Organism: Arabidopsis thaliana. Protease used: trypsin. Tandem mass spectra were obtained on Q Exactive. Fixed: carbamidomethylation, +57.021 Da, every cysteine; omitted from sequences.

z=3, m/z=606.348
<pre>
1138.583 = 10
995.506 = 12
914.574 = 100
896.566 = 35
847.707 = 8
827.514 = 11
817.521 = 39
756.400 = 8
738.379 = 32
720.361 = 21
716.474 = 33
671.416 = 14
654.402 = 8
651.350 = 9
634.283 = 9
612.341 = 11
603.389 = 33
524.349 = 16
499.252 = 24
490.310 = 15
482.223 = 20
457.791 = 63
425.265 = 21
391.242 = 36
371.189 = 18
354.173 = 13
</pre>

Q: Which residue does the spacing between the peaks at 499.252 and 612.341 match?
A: Subtraction gives 113.089, which matches the residue mass of leucine or isoleucine (L/I) (113.084).

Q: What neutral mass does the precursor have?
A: 1816.022 Da, calculated as (m/z − 1.00728) × 3.

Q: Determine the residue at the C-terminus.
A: Residue: lysine (K).

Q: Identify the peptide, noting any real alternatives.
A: QELQLGSFPTILVFPK
Estimated confidence: firm
Other candidates: -

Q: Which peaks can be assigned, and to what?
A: {"354.173": "b3-NH3", "371.189": "b3", "391.242": "y3", "457.791": "y8^2+", "482.223": "b4-NH3", "490.310": "y4", "499.252": "b4", "524.349": "internal-PTILV", "603.389": "y5", "612.341": "b5", "651.350": "b6-H2O", "671.416": "internal-PTILVF", "716.474": "y6", "738.379": "b7-H2O", "756.400": "b7", "817.521": "y7", "896.566": "y8-H2O", "914.574": "y8"}

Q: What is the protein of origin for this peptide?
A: 5'-adenylylsulfate reductase 1, chloroplastic (APR1, P92979), residues 424 to 439 (other genes whose proteins hold it: 2).

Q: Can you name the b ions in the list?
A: b3, b4, b5 and b7.

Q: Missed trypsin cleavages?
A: No, none.

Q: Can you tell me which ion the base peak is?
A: The peak at m/z 914.574 is the ion y8, which here means the last 8 residues (PTILVFPK), charge 1+.